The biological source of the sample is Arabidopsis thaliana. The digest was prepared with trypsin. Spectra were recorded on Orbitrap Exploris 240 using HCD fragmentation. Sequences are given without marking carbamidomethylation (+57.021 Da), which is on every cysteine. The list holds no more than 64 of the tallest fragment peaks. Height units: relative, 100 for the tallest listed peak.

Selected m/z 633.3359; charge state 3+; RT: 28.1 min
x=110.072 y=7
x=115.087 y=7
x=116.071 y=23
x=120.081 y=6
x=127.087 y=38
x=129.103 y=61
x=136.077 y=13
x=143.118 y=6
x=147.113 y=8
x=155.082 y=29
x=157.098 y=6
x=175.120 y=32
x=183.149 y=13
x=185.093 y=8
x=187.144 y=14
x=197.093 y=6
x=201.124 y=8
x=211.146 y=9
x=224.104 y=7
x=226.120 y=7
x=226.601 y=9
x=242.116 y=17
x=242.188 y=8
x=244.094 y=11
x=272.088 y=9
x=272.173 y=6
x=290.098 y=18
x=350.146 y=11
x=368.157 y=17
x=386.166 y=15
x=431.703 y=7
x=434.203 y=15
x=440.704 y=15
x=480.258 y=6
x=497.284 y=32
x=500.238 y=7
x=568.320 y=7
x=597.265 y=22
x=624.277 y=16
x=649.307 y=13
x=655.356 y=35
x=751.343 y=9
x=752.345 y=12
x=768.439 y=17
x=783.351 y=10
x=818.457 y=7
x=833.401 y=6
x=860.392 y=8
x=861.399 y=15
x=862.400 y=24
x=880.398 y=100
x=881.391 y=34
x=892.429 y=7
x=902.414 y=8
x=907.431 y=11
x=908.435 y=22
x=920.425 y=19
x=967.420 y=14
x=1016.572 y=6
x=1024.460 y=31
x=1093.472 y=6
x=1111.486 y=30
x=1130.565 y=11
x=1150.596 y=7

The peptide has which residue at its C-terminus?
Arginine, symbol R.

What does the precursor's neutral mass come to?
M = (m/z − 1.00728) × 3 = 1896.986 Da.

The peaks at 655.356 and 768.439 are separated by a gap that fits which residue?
gap=113.083; residue=leucine or isoleucine (L/I); residue mass=113.084

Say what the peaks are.
y1 175.120, y4 497.284, y5 568.320, y6 655.356, y7 768.439, b6 649.307, b8 833.401, b9 920.425, b11 1130.565, y4-NH3 480.258, b9-H2O 902.414, b10-H2O^2+ 500.238, a9 892.429

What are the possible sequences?
RNAYGSPSSPLLSAPPQR (confident)
Probable second peptide in the scan: GPSGSPWYGSDR [z=2] - b2 155.082, b3 242.116, b5 386.166, y4 434.203, y5 597.265, y7 880.398, y10 1111.486